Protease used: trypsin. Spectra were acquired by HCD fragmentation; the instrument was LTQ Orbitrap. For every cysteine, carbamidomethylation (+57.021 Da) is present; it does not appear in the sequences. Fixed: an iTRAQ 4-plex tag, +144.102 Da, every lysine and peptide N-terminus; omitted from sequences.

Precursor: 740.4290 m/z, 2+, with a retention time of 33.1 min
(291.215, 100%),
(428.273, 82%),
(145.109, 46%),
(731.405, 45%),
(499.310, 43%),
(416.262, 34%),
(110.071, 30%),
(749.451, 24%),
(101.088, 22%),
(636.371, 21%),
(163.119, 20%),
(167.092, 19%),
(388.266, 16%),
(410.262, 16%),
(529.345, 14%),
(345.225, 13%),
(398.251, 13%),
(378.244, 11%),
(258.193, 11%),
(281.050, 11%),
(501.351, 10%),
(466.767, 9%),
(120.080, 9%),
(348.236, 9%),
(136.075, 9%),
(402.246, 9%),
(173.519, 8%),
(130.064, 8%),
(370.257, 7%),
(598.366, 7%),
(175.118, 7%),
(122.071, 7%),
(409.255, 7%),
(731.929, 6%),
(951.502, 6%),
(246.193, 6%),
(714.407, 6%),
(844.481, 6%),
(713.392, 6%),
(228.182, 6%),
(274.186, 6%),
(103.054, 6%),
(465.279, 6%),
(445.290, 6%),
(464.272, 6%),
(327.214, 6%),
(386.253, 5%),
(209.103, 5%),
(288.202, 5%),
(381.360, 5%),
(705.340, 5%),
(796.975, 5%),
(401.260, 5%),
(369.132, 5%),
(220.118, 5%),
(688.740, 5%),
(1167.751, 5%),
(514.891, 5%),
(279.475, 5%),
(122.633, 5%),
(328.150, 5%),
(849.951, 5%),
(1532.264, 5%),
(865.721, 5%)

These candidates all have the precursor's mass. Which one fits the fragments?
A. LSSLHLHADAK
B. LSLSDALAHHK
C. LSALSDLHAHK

(C)

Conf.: 99%
Ion assignments:
imm. H	110.071
tag ion	145.109
internal HA	209.103
b1	258.193
y1-NH3	274.186
y1	291.215
b2-H2O	327.214
b2	345.225
a3	388.266
b3-H2O	398.251
y2-H2O	410.262
b3	416.262
y2	428.273
y3	499.310
a4	501.351
b4	529.345
b5-H2O	598.366
y4	636.371
b6-H2O	713.392
b6	731.405
y5	749.451
b7	844.481
y7	951.502